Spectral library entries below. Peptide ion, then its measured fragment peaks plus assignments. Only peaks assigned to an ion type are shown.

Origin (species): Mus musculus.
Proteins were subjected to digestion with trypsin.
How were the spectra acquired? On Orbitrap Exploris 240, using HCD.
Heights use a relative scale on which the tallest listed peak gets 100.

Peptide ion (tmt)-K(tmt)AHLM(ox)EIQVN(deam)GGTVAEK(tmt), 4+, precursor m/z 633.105
110.070	17	imm(H)
143.116	3	int(VA-CO)
171.110	3	int(VA)
230.166	15	intact tag
352.547	11	b5(3+)
376.270	38	y1
395.561	17	b6(3+)
398.260	17	b3(2+)
433.256	7	b7(3+)
454.801	21	b4(2+)
475.940	5	b8(3+)
487.302	5	y2-H2O
505.310	53	y2
528.318	15	b5(2+)
558.336	8	y3-H2O
576.346	100	y3
587.419	3	b1
592.838	61	b6(2+)
649.379	37	b7(2+)
658.453	5	b2
675.413	16	y4
713.406	43	b8(2+)
762.940	12	b9(2+)
795.512	5	b3
820.454	4	b10(2+)
877.471	4	b12(2+)
908.596	3	b4
918.991	6	b13-H2O(2+)
1005.526	4	y8
Match confidence: almost certain, 98%

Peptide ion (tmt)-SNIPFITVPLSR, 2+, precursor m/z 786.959
112.085	4	imm(R-NH3)
120.079	3	imm(F)
158.090	4	y1-NH3
175.116	22	y1
183.146	10	int(IP-CO)
201.120	3	int(TV)
211.141	7	int(IP)
217.130	6	int(PF-CO)
230.166	31	intact tag
245.125	13	int(PF)
262.147	3	y2
289.203	5	a1
298.171	3	int(TVP)
317.197	17	b1
358.206	11	y3-NH3
403.244	17	a2
413.228	5	b2-H2O
431.238	78	b2
455.254	22	y4-NH3
459.253	8	int(PFIT)
472.280	27	y4
516.326	59	a3
544.321	55	b3
558.318	3	int(PFITV)
571.347	7	y5
672.390	10	y6
777.951	6	p-H2O(2+)
873.526	4	a6
901.519	12	b6
932.540	8	y8
984.554	10	b7-H2O
1002.565	16	b7
1011.582	5	y9-H2O
1029.591	100	y9
1083.623	5	b8-H2O
1101.633	5	b8
1142.674	11	y10
1256.714	12	y11
Match confidence: almost certain, 99%

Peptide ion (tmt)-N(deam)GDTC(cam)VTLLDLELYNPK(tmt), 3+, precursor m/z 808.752
136.074	11	imm(Y)
215.136	16	int(TL)
230.166	47	intact tag
345.192	10	b1
376.270	31	y1
473.321	100	y2
517.237	15	b3
587.361	23	y3
618.285	16	b4
750.424	24	y4
778.311	50	b5
863.505	10	y5
877.380	28	b6
960.415	31	b7-H2O
978.424	35	b7
1091.503	21	b8
1204.598	8	b9
1319.611	16	b10
Match confidence: almost certain, 99%

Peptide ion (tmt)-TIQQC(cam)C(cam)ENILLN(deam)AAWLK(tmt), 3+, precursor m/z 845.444
133.041	35	imm(C(cam))
159.089	23	imm(W)
187.068	9	int(N(deam)A)
200.136	9	int(NI-CO)
228.131	7	int(NI)
230.166	39	intact tag
258.105	11	int(N(deam)AA)
290.076	16	int(C(cam)E)
321.064	8	int(C(cam)C(cam))
331.212	15	b1
376.270	79	y1
386.107	6	int(C(cam)EN-H2O)
404.117	21	int(C(cam)EN)
444.295	43	b2
450.104	8	int(C(cam)C(cam)E)
489.352	81	y2
544.357	7	a3
564.145	11	int(C(cam)C(cam)EN)
572.352	91	b3
672.414	13	a4
675.428	72	y3
700.407	100	b4
746.463	63	y4
817.500	39	y5
832.441	19	a5
843.410	9	b5-NH3
860.435	77	b5
932.525	79	y6
992.467	10	a6
1020.464	24	b6
1045.607	37	y7
1121.509	8	a7
1149.503	35	b7
1158.688	13	y8
1235.549	11	a8
1263.544	78	b8
1376.628	14	b9
Match confidence: almost certain, 99%